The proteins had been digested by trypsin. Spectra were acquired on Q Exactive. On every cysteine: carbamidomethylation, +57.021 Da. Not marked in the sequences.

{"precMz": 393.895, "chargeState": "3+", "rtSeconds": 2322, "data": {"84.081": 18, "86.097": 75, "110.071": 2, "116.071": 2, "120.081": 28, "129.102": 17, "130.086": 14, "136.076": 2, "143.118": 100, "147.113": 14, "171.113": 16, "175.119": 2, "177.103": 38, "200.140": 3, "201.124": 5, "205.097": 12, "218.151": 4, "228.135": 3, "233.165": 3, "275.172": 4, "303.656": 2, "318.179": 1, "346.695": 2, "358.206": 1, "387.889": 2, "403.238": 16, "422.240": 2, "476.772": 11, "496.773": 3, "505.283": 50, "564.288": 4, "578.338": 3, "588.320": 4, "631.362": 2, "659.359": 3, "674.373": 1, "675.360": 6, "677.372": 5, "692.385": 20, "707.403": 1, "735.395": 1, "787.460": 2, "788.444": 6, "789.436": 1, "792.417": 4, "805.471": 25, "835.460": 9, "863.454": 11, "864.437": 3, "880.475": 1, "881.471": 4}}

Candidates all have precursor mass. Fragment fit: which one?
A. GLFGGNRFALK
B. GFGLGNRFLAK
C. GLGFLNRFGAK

Option C. In terms of matched b and y ions, the counts are 6 for A, 5 for B and 13 for C.

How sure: near certain
Marked peaks: 147.113 (y1), 218.151 (y2), 275.172 (y3), 422.240 (y4), 578.338 (y5), 692.385 (y6), 346.695 (y6^2), 805.471 (y7), 403.238 (y7^2), 476.772 (y8^2), 505.283 (y9^2), 171.113 (b2), 228.135 (b3), 129.102 (y1-H2O), 130.086 (y1-NH3), 201.124 (y2-NH3), 675.360 (y6-NH3), 788.444 (y7-NH3), 496.773 (y9-NH3^2), 143.118 (a2), 200.140 (a3), 387.889 (precursor-H2O^3), 177.103 (GF-CO internal), 205.097 (GF internal), 318.179 (LGF internal), 84.081 (immonium K-NH3), 86.097 (immonium L/I), 120.081 (immonium F)